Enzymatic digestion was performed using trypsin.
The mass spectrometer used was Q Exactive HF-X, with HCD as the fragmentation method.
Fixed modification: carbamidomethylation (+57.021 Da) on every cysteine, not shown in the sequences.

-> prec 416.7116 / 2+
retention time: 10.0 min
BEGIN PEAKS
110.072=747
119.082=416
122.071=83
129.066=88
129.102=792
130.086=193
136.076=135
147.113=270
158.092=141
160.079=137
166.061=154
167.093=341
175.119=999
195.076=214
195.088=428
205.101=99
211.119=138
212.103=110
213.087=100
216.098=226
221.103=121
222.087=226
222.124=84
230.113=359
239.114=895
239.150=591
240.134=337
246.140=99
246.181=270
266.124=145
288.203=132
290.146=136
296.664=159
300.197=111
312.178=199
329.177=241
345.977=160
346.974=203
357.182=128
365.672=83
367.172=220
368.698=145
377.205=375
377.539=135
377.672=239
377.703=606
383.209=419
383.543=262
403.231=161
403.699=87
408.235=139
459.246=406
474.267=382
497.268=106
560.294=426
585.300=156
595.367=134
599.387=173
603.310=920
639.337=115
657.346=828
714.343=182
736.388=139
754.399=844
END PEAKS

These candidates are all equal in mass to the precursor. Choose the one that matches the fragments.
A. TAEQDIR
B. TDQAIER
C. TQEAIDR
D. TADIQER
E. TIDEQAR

The answer is C, TQEAIDR. b and y ion matches: 3 for A, 1 for B, 6 for C, 1 for D and 1 for E.

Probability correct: 99%
Fragment annotation:
| m/z | ion |
|---|---|
| 175.119 | y1 |
| 603.310 | y5 |
| 474.267 | y4 |
| 230.113 | b2 |
| 714.343 | y6-NH3 |
| 403.231 | y3 |
| 585.300 | y5-H2O |
| 158.092 | y1-NH3 |
| 290.146 | y2 |
| 357.182 | y6-H2O^2 |
| 212.103 | b2-H2O |
| 213.087 | b2-NH3 |
Looks chimeric with: THQKPPTFHR/3 at m/z 416.89, with b2 239.114, y2 312.178, b3 367.172, y3 459.246, y4 560.294, y5 657.346, y6 754.399